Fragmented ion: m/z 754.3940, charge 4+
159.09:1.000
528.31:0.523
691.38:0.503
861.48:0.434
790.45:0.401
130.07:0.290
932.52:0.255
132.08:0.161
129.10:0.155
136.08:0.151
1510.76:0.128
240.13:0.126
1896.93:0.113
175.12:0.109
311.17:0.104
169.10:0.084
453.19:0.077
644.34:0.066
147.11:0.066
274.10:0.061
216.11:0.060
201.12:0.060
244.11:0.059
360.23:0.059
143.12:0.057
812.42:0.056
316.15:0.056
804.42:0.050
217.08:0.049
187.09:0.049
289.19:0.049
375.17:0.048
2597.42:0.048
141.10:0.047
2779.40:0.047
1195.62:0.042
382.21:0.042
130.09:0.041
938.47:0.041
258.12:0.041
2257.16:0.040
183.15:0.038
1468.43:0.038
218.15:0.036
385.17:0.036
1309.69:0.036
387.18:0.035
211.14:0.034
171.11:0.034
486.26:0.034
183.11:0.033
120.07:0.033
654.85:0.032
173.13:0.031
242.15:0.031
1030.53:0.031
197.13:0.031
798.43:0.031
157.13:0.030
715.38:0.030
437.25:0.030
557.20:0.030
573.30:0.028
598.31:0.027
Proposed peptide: KLEDSLMGHAIISDLSEGWAAVYPAAAAK 0.99
Modified residues: none
Formula: C135H212N34O42S
Theoretical neutral mass: 3013.5219 Da
Share of listed intensity explained: 76%
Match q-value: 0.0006
Taxon: Candidatus Methylomirabilis
Observed mass: 3013.547 Da
Order taken from the database: K1-D4, S5-I11, S13-D14, S16-G18, P24-A25
Interpreted peaks: 129.10 y1-H2O | 130.09 y1-NH3 | 136.08 immonium Y | 141.10 internal PA-CO | 143.12 internal AV-CO | 147.11 y1 | 159.09 immonium W | 169.10 internal PA | 171.11 internal AV | 201.12 y2-NH3 | 216.11 internal GW-CO | 217.08 internal SE | 218.15 y2 | 240.13 internal PAA | 242.15 internal AAV | 244.11 internal GW | 258.12 internal WA | 274.10 internal SEG | 289.19 y3 | 311.17 internal PAAA | 316.15 internal DSL | 360.23 y4 | 382.21 internal PAAAA | 486.26 b4 | 528.31 y6 | 598.31 b11++ | 654.85 b12++ | 691.38 y7 | 790.45 y8 | 812.42 b15++ | 861.48 y9 | 932.52 y10 | 1195.62 b11 | 1510.76 b14 | 1896.93 b18

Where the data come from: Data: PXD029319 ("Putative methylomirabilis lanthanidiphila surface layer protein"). Sample source (organism): Candidatus Methylomirabilis lanthanidiphila. SDS-boiled, ultracentrifuged S-layer enrichment; urea denaturation, DTT/iodoacetamide, trypsin or chymotrypsin digestion, Oasis HLB desalting; nanoLC C18 gradient, Q Exactive Plus, Top10 DDA. Recorded for this sample: material: enriched S-layer patches from bioreactor enrichment culture; medium: nitrite mineral medium with methane; extract: S-layer enrichment (SDS boiling, ultracentrifugation). Protease used: trypsin.